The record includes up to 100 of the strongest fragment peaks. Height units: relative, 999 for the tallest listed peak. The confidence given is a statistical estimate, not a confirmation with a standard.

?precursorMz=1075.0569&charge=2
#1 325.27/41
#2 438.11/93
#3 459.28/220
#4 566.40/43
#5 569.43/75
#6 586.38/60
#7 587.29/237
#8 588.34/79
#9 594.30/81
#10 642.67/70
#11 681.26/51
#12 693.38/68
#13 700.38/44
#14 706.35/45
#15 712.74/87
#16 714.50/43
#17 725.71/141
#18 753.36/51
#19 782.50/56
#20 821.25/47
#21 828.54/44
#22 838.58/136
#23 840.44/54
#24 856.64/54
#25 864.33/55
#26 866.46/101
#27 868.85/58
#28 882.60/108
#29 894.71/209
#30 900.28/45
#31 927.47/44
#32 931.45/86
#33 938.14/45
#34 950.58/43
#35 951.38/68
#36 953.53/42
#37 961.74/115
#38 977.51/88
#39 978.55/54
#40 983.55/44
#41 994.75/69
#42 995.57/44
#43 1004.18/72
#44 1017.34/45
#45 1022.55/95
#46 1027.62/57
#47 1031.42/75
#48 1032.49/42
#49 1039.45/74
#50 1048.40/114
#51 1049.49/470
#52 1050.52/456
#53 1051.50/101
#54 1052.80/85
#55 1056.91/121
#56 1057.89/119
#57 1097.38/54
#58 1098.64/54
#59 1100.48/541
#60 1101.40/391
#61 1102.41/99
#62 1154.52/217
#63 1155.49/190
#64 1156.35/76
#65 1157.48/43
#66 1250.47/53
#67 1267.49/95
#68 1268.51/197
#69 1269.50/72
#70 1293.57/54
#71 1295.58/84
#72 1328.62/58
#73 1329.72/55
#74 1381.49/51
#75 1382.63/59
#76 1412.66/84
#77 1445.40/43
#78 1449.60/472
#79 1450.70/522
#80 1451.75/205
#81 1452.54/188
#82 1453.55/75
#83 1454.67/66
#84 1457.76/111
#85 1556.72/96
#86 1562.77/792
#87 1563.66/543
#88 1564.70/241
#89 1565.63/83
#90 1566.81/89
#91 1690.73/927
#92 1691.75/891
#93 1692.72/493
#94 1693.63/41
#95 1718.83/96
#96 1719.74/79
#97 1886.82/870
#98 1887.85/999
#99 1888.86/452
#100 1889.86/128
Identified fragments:
- 459.28: y4
- 587.29: y5
- 700.38: y6
- 1100.48: y10
- 1328.62: y12
- 1718.83: y15
- 594.30: b5
- 693.38: b6
- 821.25: b7
- 1049.49: b9
- 1293.57: b11
- 1449.60: b13
- 1562.77: b14
- 1690.73: b15
- 1886.82: b17
- 1031.42: b9-H2O
- 588.34: y5 isotope
- 1101.40: y10 isotope
- 1329.72: y12 isotope
- 1450.70: b13 isotope
- 1563.66: b14 isotope
- 1691.75: b15 isotope
- 1719.74: y15 isotope
- 1887.85: b17 isotope
ID: YGPIYVQDLPM[Oxidation]GVIQPVPF 0.99
Mods: oxidation on M11 | Calculated monoisotopic mass: 2148.0966 Da | Explained intensity: 53% | Cleavages seen: 10 of 18 | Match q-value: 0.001 | Source protein: Sialidase domain-containing protein (KP509_21G040800, A0A8T2S9J5) | Neutral mass: 2148.099 Da | Specificity: one end was not made by the enzyme | Order taken from the database: Y1-I4, D8-L9, P10-M11, G12-V13, P16-V17, P18-F19

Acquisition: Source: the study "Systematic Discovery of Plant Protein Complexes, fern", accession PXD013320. The biological material was derived from Ceratopteris richardii. Sample details: run type: fraction series; material: frond extract; extract: native extract, size exclusion chromatography. Enzymatic digestion was performed using trypsin. What were the spectra measured on? Orbitrap Fusion. Fragment tolerance: 0.5 m/z.